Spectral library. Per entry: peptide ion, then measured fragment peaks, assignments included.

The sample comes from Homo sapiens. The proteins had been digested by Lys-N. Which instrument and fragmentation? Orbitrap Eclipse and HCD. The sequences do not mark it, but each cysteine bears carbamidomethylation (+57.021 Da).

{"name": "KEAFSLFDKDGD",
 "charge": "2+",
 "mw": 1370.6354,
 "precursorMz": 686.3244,
 "peakList": [[120.080, 42, "imm F"], [120.151, 7], [129.102, 100], [131.082, 7], [136.076, 21], [141.102, 10], [201.122, 13], [226.118, 8], [229.020, 22], [240.134, 14, "b2-H2O"], [258.143, 8, "b2"], [329.181, 8, "b3"], [434.190, 8, "y4"], [549.213, 9, "y5"], [591.303, 13, "b10^2+"], [591.796, 11], [642.721, 15], [643.053, 25], [643.382, 20], [648.376, 8, "a6"], [653.830, 14], [658.364, 11, "b6-H2O"], [676.378, 11, "b6"], [677.071, 9], [696.287, 12, "y6"], [707.340, 8], [775.395, 9], [851.744, 15], [870.447, 11], [896.407, 12, "y8"], [938.466, 10, "b8"], [970.467, 8], [1114.513, 22, "y10"]]}
ID confidence: 99%

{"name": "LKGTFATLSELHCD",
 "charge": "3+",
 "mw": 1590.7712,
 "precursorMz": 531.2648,
 "peakList": [[120.081, 68, "imm F"], [127.088, 7], [129.102, 100], [136.076, 26], [156.077, 13], [159.090, 9], [173.127, 7, "internal LS-CO"], [187.145, 13, "internal TL-CO"], [191.116, 6], [201.122, 7, "internal LS"], [215.139, 10, "internal TL"], [217.082, 9, "internal SE"], [229.019, 14], [229.046, 13], [234.124, 7], [251.150, 21, "internal LH"], [261.972, 12], [288.136, 8], [294.075, 16, "y2"], [298.096, 12, "internal HC"], [327.209, 7], [431.134, 49, "y3"], [439.230, 14], [467.223, 26, "internal SELH"], [544.220, 30, "y4"], [545.268, 11], [547.327, 8, "b5"], [606.318, 8], [616.308, 12], [618.353, 15, "b6"], [627.256, 8], [673.254, 11, "y5"], [675.378, 9], [701.394, 46, "b7-H2O"], [719.406, 24, "b7"], [732.902, 7], [733.404, 10], [760.289, 83, "y6"], [814.477, 9, "b8-H2O"], [873.378, 14, "y7"]]}
ID confidence: 99%